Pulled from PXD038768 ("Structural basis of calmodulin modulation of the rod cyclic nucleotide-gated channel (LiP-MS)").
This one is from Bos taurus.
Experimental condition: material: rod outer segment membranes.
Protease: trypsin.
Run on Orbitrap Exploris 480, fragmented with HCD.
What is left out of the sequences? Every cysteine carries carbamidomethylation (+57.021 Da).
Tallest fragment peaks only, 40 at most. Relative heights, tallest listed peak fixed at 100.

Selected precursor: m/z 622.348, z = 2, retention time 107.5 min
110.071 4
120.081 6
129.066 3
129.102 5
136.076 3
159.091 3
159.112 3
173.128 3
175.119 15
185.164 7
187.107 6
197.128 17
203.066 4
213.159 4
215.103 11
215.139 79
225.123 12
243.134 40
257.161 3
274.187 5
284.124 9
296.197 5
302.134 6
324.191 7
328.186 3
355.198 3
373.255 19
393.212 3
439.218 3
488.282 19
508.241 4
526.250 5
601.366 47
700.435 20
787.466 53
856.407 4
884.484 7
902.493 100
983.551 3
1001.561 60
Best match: ELVDSVLDVVR (99%)
Share of listed intensity explained: 90%
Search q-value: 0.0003
Observed mass: 1242.681 Da
Identified fragments: y1 at 175.12, y2 at 274.19, y3 at 373.26, y4 at 488.28, y5 at 601.37, y6 at 700.44, y7 at 787.47, y8 at 902.49, y9 at 1001.56, b2 at 243.13, y2-NH3 at 257.16, y8-H2O at 884.48, y9-H2O at 983.55, b2-H2O at 225.12, b3-H2O at 324.19, b4-H2O at 439.22, b5-H2O at 526.25, a2 at 215.14, internal SV-CO at 159.11, internal LV-CO at 185.16, internal SV at 187.11, internal DS at 203.07, internal LV at 213.16, internal VD at 215.10, internal VDS-H2O at 284.12, internal VDS at 302.13, internal LVD at 328.19